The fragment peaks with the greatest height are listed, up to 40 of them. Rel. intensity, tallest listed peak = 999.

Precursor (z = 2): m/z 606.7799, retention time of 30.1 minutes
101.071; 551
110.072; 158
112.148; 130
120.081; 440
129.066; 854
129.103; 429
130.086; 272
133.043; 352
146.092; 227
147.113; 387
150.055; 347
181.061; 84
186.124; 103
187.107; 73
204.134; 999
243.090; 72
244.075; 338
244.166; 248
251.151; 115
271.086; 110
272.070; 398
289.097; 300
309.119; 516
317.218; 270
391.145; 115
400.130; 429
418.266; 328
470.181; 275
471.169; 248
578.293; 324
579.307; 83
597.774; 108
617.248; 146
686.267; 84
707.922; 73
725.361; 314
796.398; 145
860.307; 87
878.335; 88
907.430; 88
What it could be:
1) QC(+57.02)QAFC(+57.02)TIGK | very high, 99%
Modified residues: carbamidomethylation on C2 and carbamidomethylation on C6
Elemental formula: C50H81N15O16S2
Precursor mass error: +2.1 ppm
Intensity explained: 67%
Protein match: Oxidoreductase (gltA, S5ZM04)
Residues: 135-144
Fragment assignments:
147.113 → y1
204.134 → y2
317.218 → y3
418.266 → y4
578.293 → y5
725.361 → y6
796.398 → y7
289.097 → b2
129.103 → y1-18
130.086 → y1-17
186.124 → y2-18
187.107 → y2-17
907.430 → y8-17
271.086 → b2-18
272.070 → b2-17
400.130 → b3-17
470.181 → b4-18
471.169 → b4-17
617.248 → b5-18
878.335 → b7-18
101.071 → a1
597.774 → prec-18^2+
120.081 → F immonium
133.043 → C(cam) immonium

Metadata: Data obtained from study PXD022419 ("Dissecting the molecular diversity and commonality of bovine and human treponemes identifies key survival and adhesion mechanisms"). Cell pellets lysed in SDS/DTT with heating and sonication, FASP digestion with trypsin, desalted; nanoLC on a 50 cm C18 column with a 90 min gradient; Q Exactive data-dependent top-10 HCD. Sample details: organism: Treponema pedis; material: cell pellet. Digestion enzyme: trypsin. Instrument = Q Exactive.